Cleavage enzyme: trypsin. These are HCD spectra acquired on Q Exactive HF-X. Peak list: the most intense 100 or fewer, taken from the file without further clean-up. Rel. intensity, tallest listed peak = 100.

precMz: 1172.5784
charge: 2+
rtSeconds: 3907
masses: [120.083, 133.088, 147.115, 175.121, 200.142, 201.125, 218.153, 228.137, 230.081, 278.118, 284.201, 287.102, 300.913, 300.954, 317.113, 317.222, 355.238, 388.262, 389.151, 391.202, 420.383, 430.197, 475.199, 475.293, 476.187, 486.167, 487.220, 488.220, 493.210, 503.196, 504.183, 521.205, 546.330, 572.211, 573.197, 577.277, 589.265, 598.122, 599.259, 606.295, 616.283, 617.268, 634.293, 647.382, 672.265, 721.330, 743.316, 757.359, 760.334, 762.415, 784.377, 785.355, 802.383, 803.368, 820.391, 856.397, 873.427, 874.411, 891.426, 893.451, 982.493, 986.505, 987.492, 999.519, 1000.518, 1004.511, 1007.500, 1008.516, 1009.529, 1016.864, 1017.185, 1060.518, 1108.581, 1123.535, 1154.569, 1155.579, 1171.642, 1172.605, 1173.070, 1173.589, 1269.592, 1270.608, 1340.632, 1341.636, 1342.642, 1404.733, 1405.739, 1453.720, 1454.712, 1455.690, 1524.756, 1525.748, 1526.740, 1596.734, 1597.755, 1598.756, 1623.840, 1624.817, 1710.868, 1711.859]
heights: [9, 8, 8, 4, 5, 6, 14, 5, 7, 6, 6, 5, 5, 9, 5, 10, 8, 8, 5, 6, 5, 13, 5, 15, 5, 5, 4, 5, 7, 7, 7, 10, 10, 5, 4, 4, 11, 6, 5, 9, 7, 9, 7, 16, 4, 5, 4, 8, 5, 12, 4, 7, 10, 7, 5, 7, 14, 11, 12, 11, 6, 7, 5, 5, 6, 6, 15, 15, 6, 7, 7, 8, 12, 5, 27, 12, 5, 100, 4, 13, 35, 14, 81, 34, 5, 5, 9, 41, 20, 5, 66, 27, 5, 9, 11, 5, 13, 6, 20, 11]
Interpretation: LSNDGFSVAIADFNMDTASAVAK 99%
Modified residues: none; Monoisotopic mass: 2343.1053 Da; Error: +15.8 ppm; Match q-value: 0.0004; Source protein: diacetyl reductase [(S)-acetoin forming] (CKN69_03125, A0A7Z8CZS2); Position in protein: 26-48; Measured neutral mass: 2343.142 Da
Interpreted peaks:
120.083,Imm-F
147.115,y1
200.142,y2-H2O
201.125,b2
218.153,y2
230.081,internal ND
284.201,internal VAI
287.102,internal NDG
317.113,internal SND
317.222,y3
355.238,internal VAIA
388.262,y4
391.202,internal GFSV
430.197,b4
475.293,y5
487.220,b5
546.330,y6
606.295,a6
616.283,b6-H2O
617.268,b6-NH3
634.293,b6
647.382,y7
721.330,b7
762.415,y8
802.383,b8-H2O
803.368,b8-NH3
820.391,b8
873.427,b9-H2O
874.411,b9-NH3
891.426,b9
893.451,y9
986.505,b10-H2O
987.492,b10-NH3
1004.511,b10
1007.500,y10
1154.569,y11
1155.579,y11 iso1
1269.592,y12
1340.632,y13
1341.636,y13 iso1
1342.642,y13 iso2
1453.720,y14
1454.712,y14 iso1
1524.756,y15
1525.748,y15 iso1
1526.740,y15 iso2
1623.840,y16
1710.868,y17
1711.859,y17 iso1